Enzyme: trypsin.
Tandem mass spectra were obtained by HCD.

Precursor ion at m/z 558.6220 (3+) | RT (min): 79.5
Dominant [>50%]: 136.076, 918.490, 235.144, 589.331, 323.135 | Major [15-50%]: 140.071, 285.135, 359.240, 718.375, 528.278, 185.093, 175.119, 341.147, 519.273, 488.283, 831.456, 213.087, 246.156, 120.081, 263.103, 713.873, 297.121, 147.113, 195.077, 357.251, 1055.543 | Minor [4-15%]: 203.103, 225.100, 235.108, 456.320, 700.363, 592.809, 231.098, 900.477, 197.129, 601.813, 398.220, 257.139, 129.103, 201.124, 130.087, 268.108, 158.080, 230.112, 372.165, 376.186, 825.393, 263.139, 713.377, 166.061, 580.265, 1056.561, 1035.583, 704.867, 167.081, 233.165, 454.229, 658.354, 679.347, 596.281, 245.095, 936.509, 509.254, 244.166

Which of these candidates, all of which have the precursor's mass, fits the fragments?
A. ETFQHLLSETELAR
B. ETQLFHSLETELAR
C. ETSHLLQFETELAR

B, peptide ETQLFHSLETELAR.

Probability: 0.99
Fragment assignments: F immonium (120.081); y1+ (175.119); internal SL (201.124); a2+ (203.103); b2-H2O+ (213.087); internal HS (225.100); internal TQ (230.112); b2+ (231.098); y2+ (246.156); internal FH-CO (257.139); internal FH (285.135); b3-H2O+ (341.147); y3+ (359.240); internal FHS (372.165); internal LFH (398.220); b4-H2O+ (454.229); y4+ (488.283); y9-H2O++ (519.273); y9++ (528.278); y5+ (589.331); y10-H2O++ (592.809); y10++ (601.813); y11++ (658.354); y6-H2O+ (700.363); y12-H2O++ (713.377); y12-NH3++ (713.873); y6+ (718.375); b7-H2O+ (825.393); y7+ (831.456); y8-H2O+ (900.477); y8+ (918.490); y9+ (1055.543)